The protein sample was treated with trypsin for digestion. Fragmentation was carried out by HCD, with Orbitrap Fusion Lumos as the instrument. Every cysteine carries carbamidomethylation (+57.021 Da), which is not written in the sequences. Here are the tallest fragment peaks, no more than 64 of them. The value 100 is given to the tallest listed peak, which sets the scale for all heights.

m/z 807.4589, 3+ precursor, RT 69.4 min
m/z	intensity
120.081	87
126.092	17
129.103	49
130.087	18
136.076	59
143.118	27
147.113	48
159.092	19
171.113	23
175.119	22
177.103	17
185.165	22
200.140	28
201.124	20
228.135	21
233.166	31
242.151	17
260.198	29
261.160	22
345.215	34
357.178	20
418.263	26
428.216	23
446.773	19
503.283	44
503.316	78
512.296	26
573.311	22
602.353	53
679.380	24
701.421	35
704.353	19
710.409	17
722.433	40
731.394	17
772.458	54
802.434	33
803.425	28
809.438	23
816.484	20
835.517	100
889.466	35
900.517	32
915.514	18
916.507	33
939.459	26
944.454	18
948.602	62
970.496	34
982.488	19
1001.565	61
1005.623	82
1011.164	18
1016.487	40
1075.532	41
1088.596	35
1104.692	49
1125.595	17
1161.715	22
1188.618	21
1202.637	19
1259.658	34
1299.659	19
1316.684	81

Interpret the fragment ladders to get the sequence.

The precursor ion at m/z 807.4589 carries charge 3+, so its neutral mass is 2419.355 Da.

y series, read from the C-terminus, starting from water plus a proton (19.018):
y1 147.113: +128.095 = K
y2 260.198: +113.085 = L/I
y4 503.283: +243.085 = possibly D + Q, or E + N, or G + W
y5 602.353: +99.070 = V
y6 701.421: +99.068 = V
y7 772.458: +71.037 = A
y8 900.517: +128.059 = Q
y9 1001.565: +101.048 = T
y10 1088.596: +87.031 = S
y11 1202.637: +114.041 = N
y12 1259.658: +57.021 = G
y13 1316.684: +57.026 = G
From the final y ion to the full peptide (MH+): 1103.68 = a gap that this step does not resolve

Reading from the N-terminal end, the b series starts at a proton (1.007):
b 512.296: +511.289 = a gap that this step does not resolve
b 722.433: +210.137 = possibly L/I + P
b 835.517: +113.084 = L/I
b 948.602: +113.085 = L/I
b 1005.623: +57.021 = G
b 1104.692: +99.069 = V
b 1161.715: +57.023 = G

Putting the steps together: {511.289}{210.137}LLGVGGNSTQAVV{243.085}LK. This is not a full sequence. Leu and Ile weigh the same, so both are written L.

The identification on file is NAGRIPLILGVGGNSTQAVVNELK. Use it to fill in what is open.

NAGRI accounts for the 511.289 gap (calc. 511.287).
PL accounts for the 210.137 gap (calc. 210.137).
NE accounts for the 243.085 gap (calc. 243.086).
Calculated mass 2419.355 Da; observed 2419.355 Da.

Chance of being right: 99%
Peak labels:
- 835.517: b8
- 1005.623: b10
- 1316.684: y13
- 503.316: b10²⁺
- 948.602: b9
- 1001.565: y9
- 772.458: y7
- 602.353: y5
- 1104.692: b11
- 129.103: y1-H2O
- 147.113: y1
- 503.283: y4
- 722.433: b7
- 1088.596: y10
- 701.421: y6
- 1259.658: y12
- 900.517: y8
- 260.198: y2
- 143.118: internal-LG-CO
- 418.263: b8²⁺
- 512.296: b5
- 171.113: internal-LG
- 1161.715: b12
- 357.178: internal-NEL
- 1202.637: y11
- 1299.659: y13-NH3
- 130.087: y1-NH3
- 710.409: b15²⁺
Likely interfering peptide: TADIAQVLVMGAQAAR/2 at m/z 807.94, with y1 175.119, y6 573.311, y7 704.353, y8 803.425, y9 916.507